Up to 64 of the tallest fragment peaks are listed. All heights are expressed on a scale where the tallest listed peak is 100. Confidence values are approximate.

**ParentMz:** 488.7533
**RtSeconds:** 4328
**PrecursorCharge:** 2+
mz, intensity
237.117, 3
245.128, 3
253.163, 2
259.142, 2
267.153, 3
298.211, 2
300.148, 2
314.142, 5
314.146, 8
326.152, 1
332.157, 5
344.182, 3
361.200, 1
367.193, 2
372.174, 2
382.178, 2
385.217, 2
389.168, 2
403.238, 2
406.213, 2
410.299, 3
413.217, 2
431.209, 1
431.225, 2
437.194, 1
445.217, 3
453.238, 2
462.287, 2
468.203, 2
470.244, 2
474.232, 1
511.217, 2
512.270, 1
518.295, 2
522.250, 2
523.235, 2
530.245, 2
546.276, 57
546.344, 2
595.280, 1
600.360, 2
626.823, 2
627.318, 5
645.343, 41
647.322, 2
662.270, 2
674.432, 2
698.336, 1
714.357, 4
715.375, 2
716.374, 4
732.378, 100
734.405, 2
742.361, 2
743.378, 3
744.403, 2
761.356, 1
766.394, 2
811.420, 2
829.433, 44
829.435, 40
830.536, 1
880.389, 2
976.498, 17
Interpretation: FPSVGGAWR (99%)
PTMs: none
Chemical formula: C46H65N13O11
Monoisotopic mass: 975.4926 Da
Precursor mass error: -0.6 ppm
Protein match: SusC-like TonB-dependent receptor (Fjoh_3127, A5FF77)
Location: 607-615
Taxon: Flavobacterium johnsoniae
Measured neutral mass: 975.492 Da
Peptide ends: one end was not made by the enzyme
What each peak is: 245.128 b2 | 314.146 b3-H2O | 332.157 b3 | 361.200 y2 | 406.213 y8-H2O++ | 413.217 b4-H2O | 431.225 b4 | 470.244 b5-H2O | 546.276 y5 | 645.343 y6 | 714.357 y7-H2O | 732.378 y7 | 811.420 y8-H2O | 829.433 y8 | 976.498 precursor

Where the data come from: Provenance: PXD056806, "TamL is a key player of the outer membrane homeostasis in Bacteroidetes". The sample analysed here came from Flavobacterium johnsoniae. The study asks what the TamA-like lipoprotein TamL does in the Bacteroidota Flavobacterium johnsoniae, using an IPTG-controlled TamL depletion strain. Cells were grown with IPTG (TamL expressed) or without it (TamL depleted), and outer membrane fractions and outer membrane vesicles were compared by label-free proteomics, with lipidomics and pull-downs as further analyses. Conditions of this sample: medium: CYE medium. Protease used: trypsin. The instrument used was timsTOF Pro.